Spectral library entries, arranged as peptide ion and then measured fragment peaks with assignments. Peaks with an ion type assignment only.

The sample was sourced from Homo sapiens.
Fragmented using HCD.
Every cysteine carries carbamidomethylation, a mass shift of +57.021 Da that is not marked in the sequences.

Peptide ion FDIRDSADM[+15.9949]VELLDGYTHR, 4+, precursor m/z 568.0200
110.0712, 306 [immonium H] / 120.0807, 999 [immonium F] / 136.0753, 554 [immonium Y] / 175.1184, 227 [y1] / 201.1229, 113 [internal-DI-CO] /
207.1154, 51 [y3++] / 215.1384, 168 [internal-EL-CO] / 229.1175, 219 [internal-DI] / 235.1066, 111 [a2] / 243.1324, 85 [internal-EL] /
263.0685, 92 [internal-DM[+15.9949]] / 263.1013, 93 [b2] / 312.1774, 138 [y2] / 317.1579, 136 [y5++] / 342.2011, 59 [internal-VEL] /
374.6710, 80 [y6++] / 413.2247, 280 [y3] / 431.2141, 86 [y7++] / 460.7051, 103 [b8++] / 487.7567, 67 [y8++] /
534.2222, 100 [b9++] / 543.2742, 126 [y9-H2O++] / 552.2722, 82 [y9++] / 576.2856, 68 [y4] / 616.2782, 96 [y5-NH3] /
633.3077, 388 [y5] / 647.3168, 38 [b5] / 734.3416, 53 [b6] / 748.3348, 446 [y6] / 861.4170, 228 [y7] /
920.4019, 271 [b8] / 974.5014, 100 [y8] / 1067.4442, 115 [b9] / 1103.5453, 55 [y9]
How sure: firm

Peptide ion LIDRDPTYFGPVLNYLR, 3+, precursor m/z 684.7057
199.1806, 226 [a2] / 227.1754, 102 [b2] / 437.7630, 335 [y7++] / 565.3077, 407 [y4] / 678.3950, 813 [y5] /
777.4595, 275 [y6] / 793.4144, 206 [b7-H2O] / 811.4331, 267 [b7] / 874.5092, 940 [y7] / 913.4655, 183 [y15++] /
931.5384, 999 [y8] / 946.4984, 291 [a8] / 974.4901, 559 [b8] / 1078.5997, 259 [y9] / 1093.5587, 107 [a9] /
1121.5579, 229 [b9] / 1178.5814, 546 [b10]
How sure: firm